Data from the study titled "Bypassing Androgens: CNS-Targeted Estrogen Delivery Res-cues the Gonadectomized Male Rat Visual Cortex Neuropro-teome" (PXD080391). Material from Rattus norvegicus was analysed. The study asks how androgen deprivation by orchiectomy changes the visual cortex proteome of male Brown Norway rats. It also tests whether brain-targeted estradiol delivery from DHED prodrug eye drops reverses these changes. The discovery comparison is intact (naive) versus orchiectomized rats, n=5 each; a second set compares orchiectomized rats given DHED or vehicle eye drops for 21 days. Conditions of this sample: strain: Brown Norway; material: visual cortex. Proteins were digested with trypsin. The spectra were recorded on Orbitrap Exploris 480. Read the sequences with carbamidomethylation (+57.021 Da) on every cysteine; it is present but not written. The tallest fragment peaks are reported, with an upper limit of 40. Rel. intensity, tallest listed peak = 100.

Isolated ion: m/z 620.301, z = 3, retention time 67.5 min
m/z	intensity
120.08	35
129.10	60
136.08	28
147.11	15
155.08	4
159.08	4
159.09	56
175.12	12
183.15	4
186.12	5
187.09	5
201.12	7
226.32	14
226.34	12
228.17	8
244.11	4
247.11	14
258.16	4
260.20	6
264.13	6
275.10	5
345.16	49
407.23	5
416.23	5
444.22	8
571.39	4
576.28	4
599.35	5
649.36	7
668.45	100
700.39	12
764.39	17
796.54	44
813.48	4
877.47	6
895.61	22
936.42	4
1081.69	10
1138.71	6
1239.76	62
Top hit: QYDAGKDGFIDLM[Oxidation]ELK 0.90
Explained intensity: 29% | Bonds covered: 5 of 15 | Protein match: EF-hand domain-containing protein D2 (Efhd2, Q4FZY0) | Location: 102-117 | Taxon: Rattus norvegicus | Residues the ladder does not order: Q1-F9, L12-E14
Fragment matches:
y1: 147.11
y2: 260.20
y5: 649.36
y6: 764.39
y7: 877.47
y1-H2O: 129.10
y6-CH4SO: 700.39
y7-CH4SO: 813.48
b2-NH3: 275.10
a2: 264.13
F immonium: 120.08
Y immonium: 136.08